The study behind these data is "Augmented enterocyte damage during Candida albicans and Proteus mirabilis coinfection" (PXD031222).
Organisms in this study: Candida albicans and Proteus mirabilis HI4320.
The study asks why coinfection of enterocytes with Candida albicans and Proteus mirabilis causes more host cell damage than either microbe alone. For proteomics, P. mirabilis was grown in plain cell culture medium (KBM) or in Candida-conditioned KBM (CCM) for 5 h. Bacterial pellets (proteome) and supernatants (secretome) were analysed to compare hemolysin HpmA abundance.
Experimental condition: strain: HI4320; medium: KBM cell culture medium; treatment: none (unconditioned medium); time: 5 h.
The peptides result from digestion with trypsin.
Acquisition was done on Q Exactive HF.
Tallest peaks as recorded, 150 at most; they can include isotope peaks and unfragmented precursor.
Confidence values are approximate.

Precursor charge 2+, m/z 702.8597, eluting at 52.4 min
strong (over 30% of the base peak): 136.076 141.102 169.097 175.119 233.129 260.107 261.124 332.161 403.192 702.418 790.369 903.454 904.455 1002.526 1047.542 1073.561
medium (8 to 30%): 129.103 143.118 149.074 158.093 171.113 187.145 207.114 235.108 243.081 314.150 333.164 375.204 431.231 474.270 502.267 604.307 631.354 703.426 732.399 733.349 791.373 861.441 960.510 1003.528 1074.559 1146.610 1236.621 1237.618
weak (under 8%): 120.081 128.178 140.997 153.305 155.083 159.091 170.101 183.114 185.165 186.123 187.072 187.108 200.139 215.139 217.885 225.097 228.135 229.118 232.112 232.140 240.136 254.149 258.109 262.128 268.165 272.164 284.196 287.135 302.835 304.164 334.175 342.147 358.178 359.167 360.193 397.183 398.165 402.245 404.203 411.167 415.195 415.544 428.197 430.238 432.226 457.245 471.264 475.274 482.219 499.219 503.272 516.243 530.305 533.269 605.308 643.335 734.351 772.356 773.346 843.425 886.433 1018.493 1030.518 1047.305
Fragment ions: 175.119 y1 +R, 304.164 y2 +E, 533.269 y4 +TQ, 604.307 y5 +A, 733.349 y6 +E, 790.369 y7 +G, 903.454 y8 +I, 1002.526 y9 +V, 1073.561 y10 +A, 1236.621 y11 +Y, 169.097 b2 +AP, 332.161 b3 +Y, 502.267 b5 +AV, 158.093 y1-NH3, 287.135 y2-NH3, 415.195 y3-NH3, 516.243 y4-NH3, 772.356 y7-H2O, 773.346 y7-NH3, 886.433 y8-NH3, 314.150 b3-H2O, 141.102 a2, 474.270 a5, 143.118 int. AV-CO, 171.113 int. AV, 187.072 int. GE, 207.114 int. YA-CO, 233.129 int. PY-CO, 235.108 int. YA, 258.109 int. QE, 261.124 int. PY, 284.196 int. AVI, 334.175 int. YAV, 431.231 int. PYAV, 136.076 Y immonium, 170.101 b2 isotope, 262.128 int. PY isotope, 333.164 b3 isotope, 475.274 a5 isotope, 503.272 b5 isotope, 605.308 y5 isotope, 734.351 y6 isotope, 791.373 y7 isotope, 904.455 y8 isotope, 1003.528 y9 isotope, 1074.559 y10 isotope, 1237.618 y11 isotope
Candidates, best first:
  APYAVIGEATQER: very high
Modifications: none
Molecular formula: C61H97N17O21
Monoisotopic mass: 1403.7045 Da
Intensity explained: 66%
Protein match: Phosphoribosylformylglycinamidine synthase (purL, B4EZW3)
Protein positions: 571-583
Residues whose order the peaks leave open: A1-P2, T10-Q11
Apparently also in the isolation window: MQVSVETTQGLGR, charge 2, m/z 703.36; its peaks: 232.140 y2, 260.107 b2, 402.245 y4, 530.305 y5, 631.354 y6, 732.399 y7, 861.441 y8, 960.510 y9, 1047.542 y10, 1146.610 y11